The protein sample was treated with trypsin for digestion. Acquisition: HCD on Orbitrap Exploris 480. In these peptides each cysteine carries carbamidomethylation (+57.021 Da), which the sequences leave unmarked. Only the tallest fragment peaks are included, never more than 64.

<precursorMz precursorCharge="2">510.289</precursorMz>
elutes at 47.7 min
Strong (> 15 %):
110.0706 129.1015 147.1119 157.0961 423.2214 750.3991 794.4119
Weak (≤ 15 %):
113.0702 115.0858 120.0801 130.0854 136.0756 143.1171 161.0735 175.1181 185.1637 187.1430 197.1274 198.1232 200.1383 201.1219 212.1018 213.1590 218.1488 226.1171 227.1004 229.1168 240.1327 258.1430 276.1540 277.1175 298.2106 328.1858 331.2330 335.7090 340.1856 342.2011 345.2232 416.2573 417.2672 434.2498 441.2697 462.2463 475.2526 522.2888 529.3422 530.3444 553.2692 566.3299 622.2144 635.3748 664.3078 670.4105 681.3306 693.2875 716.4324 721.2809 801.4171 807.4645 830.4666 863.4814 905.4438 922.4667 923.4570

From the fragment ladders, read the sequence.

The precursor at m/z 510.289, charge 2+, has a neutral mass of 1018.563 Da.

The y series is read from the C-terminus and starts from water plus a proton (19.018):
y1 147.1119: +128.0941 = K
y2 276.1540: +129.0421 = E
y3 423.2214: +147.0674 = F
y4 522.2888: +99.0674 = V
y5 635.3748: +113.0860 = L/I
y6 750.3991: +115.0243 = D
y7 863.4814: +113.0823 = L/I
Delta (MH+ - last y): 156.09 = possibly R, or G + V (order not shown)

Partial sequence: <gap 156.09>LDLVFEK. Leu and Ile weigh the same, so both are written L.

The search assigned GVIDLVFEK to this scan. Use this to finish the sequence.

156.09 = GV (calculated 156.090)
The peptide's calculated mass is 1018.570 Da.

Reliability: 99%
Fragment ions: {"immonium F": 120.0801, "a2": 129.1015, "y1-NH3": 130.0854, "y1": 147.1119, "b2": 157.0961, "int(VI-CO)": 185.1637, "int(ID-CO)": 201.1219, "int(VI)": 213.1590, "int(ID)": 229.1168, "y2-H2O": 258.1430, "y2": 276.1540, "int(FE)": 277.1175, "int(VID)": 328.1858, "int(IDL)": 342.2011, "y3": 423.2214, "int(VIDL)": 441.2697, "int(DLVF)": 475.2526, "y4": 522.2888, "y5": 635.3748, "y6": 750.3991, "y7": 863.4814}